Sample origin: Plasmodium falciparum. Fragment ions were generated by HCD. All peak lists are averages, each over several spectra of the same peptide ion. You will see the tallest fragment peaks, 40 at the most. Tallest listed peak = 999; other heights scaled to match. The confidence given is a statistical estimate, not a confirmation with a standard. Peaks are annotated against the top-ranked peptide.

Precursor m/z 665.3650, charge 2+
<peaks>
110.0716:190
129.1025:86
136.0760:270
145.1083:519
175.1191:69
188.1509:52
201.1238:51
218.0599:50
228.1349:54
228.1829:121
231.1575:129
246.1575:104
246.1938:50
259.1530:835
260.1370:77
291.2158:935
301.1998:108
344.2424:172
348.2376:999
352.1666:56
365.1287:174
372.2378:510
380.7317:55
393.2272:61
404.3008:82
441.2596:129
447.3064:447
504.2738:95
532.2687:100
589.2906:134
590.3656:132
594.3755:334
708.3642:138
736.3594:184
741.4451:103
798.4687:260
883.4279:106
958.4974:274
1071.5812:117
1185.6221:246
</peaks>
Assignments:
291.22	y1 +K[+144.1021]
348.24	y2 +G
447.31	y3 +V
594.38	y4 +F
741.45	y5 +F
798.47	y6 +G
958.50	y7 +C[+57.0215]
1071.58	y8 +I
259.15	b1 +[+144.1021]-N
372.24	b2 +I
532.27	b3 +C[+57.0215]
589.29	b4 +G
736.36	b5 +F
883.43	b6 +F
231.16	a1
344.24	a2
504.27	a3
708.36	a5
218.06	C[+57.0215]G internal
352.17	GFF internal
365.13	C[+57.0215]GF internal
145.11	cleaved tag
Peptide call: [+144.1021]-NIC[+57.0215]GFFVGK[+144.1021], 99%
PTMs: an iTRAQ 4-plex tag on the N-terminus, carbamidomethylation on C3 and an iTRAQ 4-plex tag on K9 | Molecular formula: C56[13C]6H96N14[15N]2O14S | Theoretical neutral mass: 1328.7155 Da | Protein match: Aspartyl aminopeptidase (M18AAP, Q8I2J3) | Residues the ladder does not order: none